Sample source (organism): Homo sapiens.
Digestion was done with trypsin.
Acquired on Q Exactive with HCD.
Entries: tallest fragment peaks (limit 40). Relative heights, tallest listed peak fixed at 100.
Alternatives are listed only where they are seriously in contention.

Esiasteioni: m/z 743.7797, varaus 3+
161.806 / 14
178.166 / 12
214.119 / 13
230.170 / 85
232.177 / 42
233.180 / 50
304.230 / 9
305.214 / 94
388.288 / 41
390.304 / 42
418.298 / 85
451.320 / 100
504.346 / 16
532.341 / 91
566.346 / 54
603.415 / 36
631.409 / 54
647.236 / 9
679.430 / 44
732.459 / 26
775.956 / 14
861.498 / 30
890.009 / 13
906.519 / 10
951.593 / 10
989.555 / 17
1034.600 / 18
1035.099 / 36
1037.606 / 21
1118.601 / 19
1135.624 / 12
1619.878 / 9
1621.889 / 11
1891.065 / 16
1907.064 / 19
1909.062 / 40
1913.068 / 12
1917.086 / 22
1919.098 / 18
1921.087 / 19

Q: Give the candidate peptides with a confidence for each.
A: {"[+304.2071]-LNVTEQEK[+304.2071]IDK[+304.2071]": "99%"}

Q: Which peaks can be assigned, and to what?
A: 214.119 int(NV), 305.214 whole tag, 390.304 a1, 418.298 b1, 451.320 y1, 504.346 a2, 532.341 b2, 566.346 y2, 603.415 a3, 631.409 b3, 679.430 y3, 732.459 b4, 775.956 b8²⁺, 861.498 b5, 890.009 b10²⁺, 906.519 y10²⁺, 989.555 b6, 1118.601 b7